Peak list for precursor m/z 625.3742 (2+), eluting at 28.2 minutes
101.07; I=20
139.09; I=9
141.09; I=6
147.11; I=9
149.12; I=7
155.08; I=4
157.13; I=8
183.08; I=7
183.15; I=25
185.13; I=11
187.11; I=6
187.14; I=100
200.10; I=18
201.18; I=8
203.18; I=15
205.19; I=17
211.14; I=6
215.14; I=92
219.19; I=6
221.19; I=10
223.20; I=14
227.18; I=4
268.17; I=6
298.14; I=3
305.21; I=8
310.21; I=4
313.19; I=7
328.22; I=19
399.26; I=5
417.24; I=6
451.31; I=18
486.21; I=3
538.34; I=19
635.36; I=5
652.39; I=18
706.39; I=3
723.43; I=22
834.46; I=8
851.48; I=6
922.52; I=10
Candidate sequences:
* TLLAQANSK[+304.2054] (prob. 99%)
Formula: C47[13C]7H96N15[15N]O17; Calculated monoisotopic mass: 1248.7345 Da; Explained intensity: 71%; Bonds covered: 7 of 8; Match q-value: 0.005; Observed mass: 1248.734 Da
Fragment annotation: 101.07 (Q immonium); 157.13 (int. LA-28); 185.13 (int. LA); 187.14 (a2); 200.10 (int. AQ); 215.14 (b2); 227.18 (int. LL); 305.21 (cleaved tag); 310.21 (b3-18); 328.22 (b3); 399.26 (b4); 417.24 (y5-18^2+); 451.31 (y1); 538.34 (y2); 635.36 (y3-17); 652.39 (y3); 706.39 (y4-17); 723.43 (y4); 834.46 (y5-17); 851.48 (y5); 922.52 (y6)

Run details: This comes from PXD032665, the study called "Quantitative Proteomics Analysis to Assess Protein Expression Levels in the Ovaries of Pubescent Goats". The sample derives from Capra hircus. Sample details: strain: Anhui white goat; material: ovary; itraq mix: prepubertal and pubertal ovaries. Proteolysis: trypsin. Measured on Q Exactive HF.